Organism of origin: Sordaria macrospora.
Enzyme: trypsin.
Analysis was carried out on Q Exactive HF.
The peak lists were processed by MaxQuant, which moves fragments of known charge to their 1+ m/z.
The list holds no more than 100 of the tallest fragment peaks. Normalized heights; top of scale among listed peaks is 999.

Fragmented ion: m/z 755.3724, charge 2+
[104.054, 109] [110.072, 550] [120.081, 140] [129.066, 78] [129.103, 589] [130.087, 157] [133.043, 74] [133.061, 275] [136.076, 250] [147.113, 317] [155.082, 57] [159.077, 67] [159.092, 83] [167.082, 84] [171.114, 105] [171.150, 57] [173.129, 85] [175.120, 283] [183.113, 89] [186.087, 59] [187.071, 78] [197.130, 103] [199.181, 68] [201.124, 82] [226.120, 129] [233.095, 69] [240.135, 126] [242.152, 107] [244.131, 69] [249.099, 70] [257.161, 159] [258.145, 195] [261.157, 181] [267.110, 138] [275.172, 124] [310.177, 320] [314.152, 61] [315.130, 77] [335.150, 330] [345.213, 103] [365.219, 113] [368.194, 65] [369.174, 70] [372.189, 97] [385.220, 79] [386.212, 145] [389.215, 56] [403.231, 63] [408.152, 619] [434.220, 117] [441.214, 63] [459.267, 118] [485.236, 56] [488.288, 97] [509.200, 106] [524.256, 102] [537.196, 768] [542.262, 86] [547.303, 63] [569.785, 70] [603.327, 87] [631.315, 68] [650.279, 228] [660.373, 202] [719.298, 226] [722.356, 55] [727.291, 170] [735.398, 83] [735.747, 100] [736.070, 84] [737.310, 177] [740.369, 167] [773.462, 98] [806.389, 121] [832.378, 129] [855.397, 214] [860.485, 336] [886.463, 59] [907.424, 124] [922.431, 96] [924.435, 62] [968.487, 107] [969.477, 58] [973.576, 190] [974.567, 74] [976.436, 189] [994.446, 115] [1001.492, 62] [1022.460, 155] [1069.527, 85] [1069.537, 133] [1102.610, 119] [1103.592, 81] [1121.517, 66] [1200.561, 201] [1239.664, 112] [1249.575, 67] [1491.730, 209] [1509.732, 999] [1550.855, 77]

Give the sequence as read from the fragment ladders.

With a charge of 2+, the precursor at m/z 755.3724 amounts to 1508.730 Da as a neutral molecule.

Start at 19.018 (water plus a proton) and follow the y series from the C-terminus:
y1 147.113: +128.095 = K
y2 261.157: +114.044 = N
y3 389.215: +128.058 = Q
y4 488.288: +99.073 = V
y6 740.369: +252.081 = a mass that would fit D + H
y7 855.397: +115.028 = D
y8 968.487: +113.090 = L/I
y9 1069.527: +101.040 = T
y10 1200.561: +131.034 = M
Beyond the last y ion, up to the whole peptide (MH+): 309.18 = residues not identified by this step

In the b series, reading runs from the N-terminus and begins at a proton (1.007):
b ion 310.177: +309.170 = residues not identified by this step
b ion 441.214: +131.037 = M
b ion 542.262: +101.048 = T
b ion 907.424: +365.162 = residues not identified by this step
b ion 1022.460: +115.036 = D
b ion 1121.517: +99.057 = V
b ion 1249.575: +128.058 = Q
Remaining mass between the last b ion and MH+ - H2O: 242.15 = a mass that would fit K + N

b 907.424 plus y 740.369 differs from the neutral mass plus two protons by 137.05 = H

From these steps alone: <gap 309.170>MTLDHDVQNK. I and L are not distinguished.

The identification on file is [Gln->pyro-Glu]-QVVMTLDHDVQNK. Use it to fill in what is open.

The gap of 309.170 is [Gln->pyro-Glu]-QVV, calculated 309.169.
Its calculated mass is 1508.729 Da, and the precursor gives 1508.730.

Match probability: 0.99
Assigned peaks: 147.113 (y1); 261.157 (y2); 389.215 (y3); 488.288 (y4); 740.369 (y6); 855.397 (y7); 968.487 (y8); 1069.527 (y9); 1200.561 (y10); 310.177 (b3); 441.214 (b4); 542.262 (b5); 907.424 (b8); 1022.460 (b9); 1121.517 (b10); 1249.575 (b11); 129.103 (y1-H2O); 130.087 (y1-NH3); 244.131 (y2-NH3); 372.189 (y3-NH3); 722.356 (y6-H2O); 524.256 (b5-H2O); 183.113 (a2); 1509.732 (prec); 104.054 (immonium M); 110.072 (immonium H)